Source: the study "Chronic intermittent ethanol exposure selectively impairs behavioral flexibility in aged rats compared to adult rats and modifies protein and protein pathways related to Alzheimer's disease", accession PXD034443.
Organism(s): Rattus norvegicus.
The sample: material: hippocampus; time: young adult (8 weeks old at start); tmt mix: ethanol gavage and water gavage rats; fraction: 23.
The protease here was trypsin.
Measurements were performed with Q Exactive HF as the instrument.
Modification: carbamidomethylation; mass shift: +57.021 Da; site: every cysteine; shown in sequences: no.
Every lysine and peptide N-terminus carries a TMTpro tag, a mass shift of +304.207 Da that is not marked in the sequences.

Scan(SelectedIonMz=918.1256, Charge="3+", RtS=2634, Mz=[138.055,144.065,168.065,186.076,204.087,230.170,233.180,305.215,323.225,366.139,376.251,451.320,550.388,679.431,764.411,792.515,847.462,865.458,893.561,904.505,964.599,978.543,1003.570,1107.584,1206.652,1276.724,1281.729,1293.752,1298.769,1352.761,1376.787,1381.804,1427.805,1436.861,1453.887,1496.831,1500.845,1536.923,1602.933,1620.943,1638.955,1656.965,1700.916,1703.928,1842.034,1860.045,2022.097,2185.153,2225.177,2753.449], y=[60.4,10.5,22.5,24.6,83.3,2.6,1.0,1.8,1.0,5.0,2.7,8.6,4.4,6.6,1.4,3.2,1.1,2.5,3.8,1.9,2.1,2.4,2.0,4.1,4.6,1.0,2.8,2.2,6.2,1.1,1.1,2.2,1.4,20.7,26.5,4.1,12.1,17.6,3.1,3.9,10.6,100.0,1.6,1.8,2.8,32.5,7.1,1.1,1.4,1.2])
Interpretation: AN(+1298.48)ATIEVK
Estimated confidence: 90%
PTMs: an N-glycan of composition HexNAc4Hex3 on N2
Molecular formula: C102[13C]14H196N16[15N]4O54
Calculated mass: 2751.3557 Da
Explained intensity: 77%
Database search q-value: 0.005
Species: Rattus norvegicus
Residues the ladder does not order: none
Peak assignments:
- ox HexNAc fragment, 138.06
- ox HexNAc fragment, 144.07
- ox HexNAc-2H2O, 168.07
- ox HexNAc-H2O, 186.08
- ox HexNAc, 204.09
- tag ion, 305.22
- ox HexHexNAc, 366.14
- b1, 376.25
- y1, 451.32
- y2, 550.39
- y3, 679.43
- y4, 792.52
- y5, 893.56
- b6, 904.51
- y6, 964.60
- b7, 1003.57
- Y0, 1453.89
- Y1, 1656.97
- Y2, 1860.05
- Y3, 2022.10